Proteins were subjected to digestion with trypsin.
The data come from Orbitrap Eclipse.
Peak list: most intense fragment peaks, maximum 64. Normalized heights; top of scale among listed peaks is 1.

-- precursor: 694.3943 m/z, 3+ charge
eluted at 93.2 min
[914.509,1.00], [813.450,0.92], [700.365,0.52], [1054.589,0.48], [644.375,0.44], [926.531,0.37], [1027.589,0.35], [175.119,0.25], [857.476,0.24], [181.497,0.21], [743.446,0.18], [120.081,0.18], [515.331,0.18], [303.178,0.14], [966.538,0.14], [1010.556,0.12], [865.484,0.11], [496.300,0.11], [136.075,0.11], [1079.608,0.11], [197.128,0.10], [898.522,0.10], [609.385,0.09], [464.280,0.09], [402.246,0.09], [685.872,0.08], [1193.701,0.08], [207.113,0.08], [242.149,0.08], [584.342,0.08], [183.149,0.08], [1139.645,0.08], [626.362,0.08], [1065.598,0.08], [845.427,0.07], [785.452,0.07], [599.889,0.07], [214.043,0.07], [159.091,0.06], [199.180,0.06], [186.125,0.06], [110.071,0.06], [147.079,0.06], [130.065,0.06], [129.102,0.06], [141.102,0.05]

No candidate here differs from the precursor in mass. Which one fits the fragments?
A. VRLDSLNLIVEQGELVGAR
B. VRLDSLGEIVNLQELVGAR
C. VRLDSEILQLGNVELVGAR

Candidate C, VRLDSEILQLGNVELVGAR.

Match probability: 99%
Ion assignments: 914.509 y9 | 813.450 b7 | 700.365 b6 | 1054.589 b9 | 644.375 y6 | 926.531 b8 | 1027.589 y10 | 175.119 y1 | 743.446 y7 | 120.081 b2-NH3++ | 515.331 y5 | 303.178 y3 | 1010.556 y10-NH3 | 402.246 y4 | 242.149 internal LQ | 584.342 b10++ | 626.362 y6-H2O | 785.452 a7